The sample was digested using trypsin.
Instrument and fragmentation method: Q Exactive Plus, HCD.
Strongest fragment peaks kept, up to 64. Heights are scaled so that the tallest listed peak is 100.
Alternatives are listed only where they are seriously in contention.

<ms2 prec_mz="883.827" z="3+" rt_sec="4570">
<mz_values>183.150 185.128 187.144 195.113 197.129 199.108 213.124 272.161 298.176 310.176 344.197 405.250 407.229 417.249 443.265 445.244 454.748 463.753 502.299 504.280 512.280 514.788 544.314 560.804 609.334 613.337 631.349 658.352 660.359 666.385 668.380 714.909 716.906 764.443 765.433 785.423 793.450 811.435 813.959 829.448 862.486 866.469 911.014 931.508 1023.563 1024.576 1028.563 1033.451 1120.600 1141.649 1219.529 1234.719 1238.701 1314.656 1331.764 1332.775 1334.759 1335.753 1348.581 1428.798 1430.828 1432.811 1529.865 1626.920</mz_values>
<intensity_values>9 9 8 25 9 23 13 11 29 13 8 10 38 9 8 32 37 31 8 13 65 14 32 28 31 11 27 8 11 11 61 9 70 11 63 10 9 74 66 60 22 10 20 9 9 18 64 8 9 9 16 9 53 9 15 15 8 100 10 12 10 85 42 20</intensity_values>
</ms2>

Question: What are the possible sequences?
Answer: TPVFVSPTPPPPPPPLPSALSTSSLR(+10.01)
Reliability: very likely
Close rivals: PTVFVSPTPPPPPPPLPSALSTSSLR(+10.01) (long shot)
Two adjacent residues could be the other way round.

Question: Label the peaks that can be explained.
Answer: [(185.13, "y1"), (660.36, "y6"), (931.51, "y9"), (1028.56, "y10"), (514.79, "y10++"), (1141.65, "y11"), (1238.70, "y12"), (1335.75, "y13"), (668.38, "y13++"), (1432.81, "y14"), (716.91, "y14++"), (1529.87, "y15"), (765.43, "y15++"), (1626.92, "y16"), (813.96, "y16++"), (862.49, "y17++"), (911.01, "y18++"), (199.11, "b2"), (298.18, "b3"), (445.24, "b4"), (544.31, "b5"), (631.35, "b6"), (829.45, "b8"), (1023.56, "b10"), (1120.60, "b11"), (613.34, "b6-H2O"), (811.44, "b8-H2O"), (417.25, "a4"), (195.11, "int PP"), (197.13, "int PV"), (272.16, "int SAL"), (344.20, "int PVF"), (405.25, "int PPPL"), (443.27, "int PVFV")]

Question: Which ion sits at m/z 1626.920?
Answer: Assignment for m/z 1626.920: y16, i.e. the last 16 residues (PPPPPLPSALSTSSLR), charge 1+.

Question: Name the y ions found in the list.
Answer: y1, y6, y9, y10, y11, y12, y13, y14, y15, y16, y17 and y18.

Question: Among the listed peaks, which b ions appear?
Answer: b2, b3, b4, b5, b6, b8, b10 and b11.

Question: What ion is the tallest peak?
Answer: You are looking at y13 at m/z 1335.753, which corresponds to the last 13 residues (PPLPSALSTSSLR), charge 1+.